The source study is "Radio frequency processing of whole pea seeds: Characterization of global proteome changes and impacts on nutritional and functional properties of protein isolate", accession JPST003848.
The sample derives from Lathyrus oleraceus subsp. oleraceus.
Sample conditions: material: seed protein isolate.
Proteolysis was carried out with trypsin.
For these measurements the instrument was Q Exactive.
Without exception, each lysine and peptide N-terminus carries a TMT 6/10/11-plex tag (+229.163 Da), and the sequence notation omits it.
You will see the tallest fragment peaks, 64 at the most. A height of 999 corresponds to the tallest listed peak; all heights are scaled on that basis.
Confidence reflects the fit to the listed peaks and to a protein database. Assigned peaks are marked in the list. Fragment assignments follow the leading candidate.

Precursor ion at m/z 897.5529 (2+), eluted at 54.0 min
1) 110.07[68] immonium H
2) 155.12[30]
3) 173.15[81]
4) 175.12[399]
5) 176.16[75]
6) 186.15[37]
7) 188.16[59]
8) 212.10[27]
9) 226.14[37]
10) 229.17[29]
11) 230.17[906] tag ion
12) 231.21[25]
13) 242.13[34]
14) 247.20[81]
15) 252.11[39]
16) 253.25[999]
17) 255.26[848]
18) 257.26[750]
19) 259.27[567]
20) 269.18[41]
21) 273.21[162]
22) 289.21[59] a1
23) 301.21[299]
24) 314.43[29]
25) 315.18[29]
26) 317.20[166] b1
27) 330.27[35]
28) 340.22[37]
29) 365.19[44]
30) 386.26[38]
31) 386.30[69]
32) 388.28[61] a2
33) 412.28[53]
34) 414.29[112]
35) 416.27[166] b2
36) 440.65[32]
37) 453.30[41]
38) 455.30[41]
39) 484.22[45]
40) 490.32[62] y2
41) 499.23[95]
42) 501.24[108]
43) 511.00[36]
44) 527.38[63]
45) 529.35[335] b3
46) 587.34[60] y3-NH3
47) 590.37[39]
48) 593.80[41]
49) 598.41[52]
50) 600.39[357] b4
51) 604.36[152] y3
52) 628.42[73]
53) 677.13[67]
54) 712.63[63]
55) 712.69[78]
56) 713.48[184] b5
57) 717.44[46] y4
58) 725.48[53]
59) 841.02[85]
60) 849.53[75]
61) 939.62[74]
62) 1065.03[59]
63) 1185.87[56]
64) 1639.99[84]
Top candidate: SVIALHNLINNK
Confidence: 99%
Molecular formula: C75[13C]8H142N20[15N]2O21 | Theoretical neutral mass: 1793.0929 Da | Intensity explained: 29% | Cleavages seen: 8 of 11 | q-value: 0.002 | Measured neutral mass: 1793.091 Da